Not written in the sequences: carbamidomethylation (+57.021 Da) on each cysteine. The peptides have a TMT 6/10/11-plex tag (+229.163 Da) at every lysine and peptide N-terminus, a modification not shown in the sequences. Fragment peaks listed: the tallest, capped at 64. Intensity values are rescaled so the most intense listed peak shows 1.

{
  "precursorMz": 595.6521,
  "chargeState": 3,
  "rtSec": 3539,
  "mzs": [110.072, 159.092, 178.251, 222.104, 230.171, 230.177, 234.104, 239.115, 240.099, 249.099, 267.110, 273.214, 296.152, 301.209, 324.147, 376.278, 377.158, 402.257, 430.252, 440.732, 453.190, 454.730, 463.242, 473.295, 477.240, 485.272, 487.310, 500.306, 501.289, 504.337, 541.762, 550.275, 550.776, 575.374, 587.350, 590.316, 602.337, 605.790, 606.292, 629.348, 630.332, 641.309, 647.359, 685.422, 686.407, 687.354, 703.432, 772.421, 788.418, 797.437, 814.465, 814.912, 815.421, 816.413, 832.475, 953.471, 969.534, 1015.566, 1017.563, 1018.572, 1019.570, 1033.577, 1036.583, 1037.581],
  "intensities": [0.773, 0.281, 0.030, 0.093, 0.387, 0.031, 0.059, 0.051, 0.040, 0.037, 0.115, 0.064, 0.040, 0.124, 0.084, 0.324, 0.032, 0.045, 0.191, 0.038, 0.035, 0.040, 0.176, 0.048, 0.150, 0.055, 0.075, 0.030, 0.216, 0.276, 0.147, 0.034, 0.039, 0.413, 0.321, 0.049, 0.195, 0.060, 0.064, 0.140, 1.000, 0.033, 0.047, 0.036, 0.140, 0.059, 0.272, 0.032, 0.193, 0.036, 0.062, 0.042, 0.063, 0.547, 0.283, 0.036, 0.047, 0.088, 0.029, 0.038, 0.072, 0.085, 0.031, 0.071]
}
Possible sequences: {"AQ(+0.98)AEWHEQAQK": "almost certain"}
Modified residues: deamidation on Q2
Chemical formula: C73[13C]8H123N19[15N]2O24
Explained intensity: 79%
From protein: Major membrane immunogen, membrane-anchored lipoprotein (Dhaf_1503, B8FP30)
Location: 105-115
Taxon: Desulfitobacterium hafniense
Order not fixed by the main ion series: none
Fragment matches:
- 630.332: b(4)
- 110.072: immonium H
- 816.413: b(5)
- 575.374: y(3)
- 230.171: cleaved tag
- 376.278: y(1)
- 832.475: y(5)
- 159.092: immonium W
- 504.337: y(2)
- 703.432: y(4)
- 501.289: b(3)
- 602.337: a(4)
- 788.418: a(5)
- 430.252: b(2)
- 477.240: b(6)^2+
- 541.762: b(7)^2+
- 686.407: y(4)-NH3
- 301.209: b(1)
- 267.110: HE internal
- 324.147: WH internal
- 487.310: y(2)-NH3
- 273.214: a(1)
- 606.292: b(8)^2+ M+1
- 814.465: y(5)-H2O
- 605.790: b(8)^2+
- 485.272: y(6)^2+
- 239.115: HE-CO internal
- 473.295: a(3)
- 969.534: y(6)
- 402.257: a(2)
- 296.152: WH-CO internal
- 249.099: HE-H2O internal
- 685.422: y(4)-H2O
- 953.471: b(6)
- 453.190: EWH internal
- 641.309: b(9)^2+

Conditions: The material is from Desulfitobacterium hafniense DCB-2. Sample conditions: strain: DCB-2; material: cells; extract: OFF-Gel peptide fraction; fraction: 02. Cleaved with trypsin. These are HCD spectra acquired on Orbitrap Fusion Lumos.